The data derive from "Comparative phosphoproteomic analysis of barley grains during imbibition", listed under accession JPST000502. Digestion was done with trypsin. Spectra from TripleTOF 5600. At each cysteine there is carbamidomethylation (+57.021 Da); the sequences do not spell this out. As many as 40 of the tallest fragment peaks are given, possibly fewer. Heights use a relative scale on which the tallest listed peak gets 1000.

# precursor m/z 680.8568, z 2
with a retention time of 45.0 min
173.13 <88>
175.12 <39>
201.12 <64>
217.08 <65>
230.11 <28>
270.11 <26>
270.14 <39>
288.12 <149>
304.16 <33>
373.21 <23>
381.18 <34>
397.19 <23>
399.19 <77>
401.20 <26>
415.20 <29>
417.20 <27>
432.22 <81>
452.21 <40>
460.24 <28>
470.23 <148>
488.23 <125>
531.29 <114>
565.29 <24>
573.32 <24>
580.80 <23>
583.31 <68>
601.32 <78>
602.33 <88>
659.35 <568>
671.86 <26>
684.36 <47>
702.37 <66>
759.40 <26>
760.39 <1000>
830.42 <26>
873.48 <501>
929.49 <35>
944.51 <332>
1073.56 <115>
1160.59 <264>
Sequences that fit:
- SLSEAITGAVQER 0.99
Mods: none
Chemical formula: C56H97N17O22
Monoisotopic mass: 1359.6994 Da
Bond coverage: 11 of 12
Residues whose order the peaks leave open: S1-L2
Peak labels:
173.13 <88> a2
175.12 <39> y1
201.12 <64> b2
217.08 <65> SE internal
230.11 <28> TGA internal
270.11 <26> SEA-H2O internal
270.14 <39> b3-H2O
288.12 <149> SEA internal
304.16 <33> y2
373.21 <23> ?
381.18 <34> ?
397.19 <23> ?
399.19 <77> b4-H2O
401.20 <26> LSEA internal
415.20 <29> ?
417.20 <27> b4
432.22 <81> y3
452.21 <40> ?
460.24 <28> a5
470.23 <148> b5-H2O
488.23 <125> b5
531.29 <114> y4
565.29 <24> ?
573.32 <24> a6
580.80 <23> y11²⁺
583.31 <68> b6-H2O
601.32 <78> b6
602.33 <88> y5
659.35 <568> y6
671.86 <26> parent-H2O²⁺
684.36 <47> b7-H2O
702.37 <66> b7
759.40 <26> ?
760.39 <1000> y7
830.42 <26> b9
873.48 <501> y8
929.49 <35> b10
944.51 <332> y9
1073.56 <115> y10
1160.59 <264> y11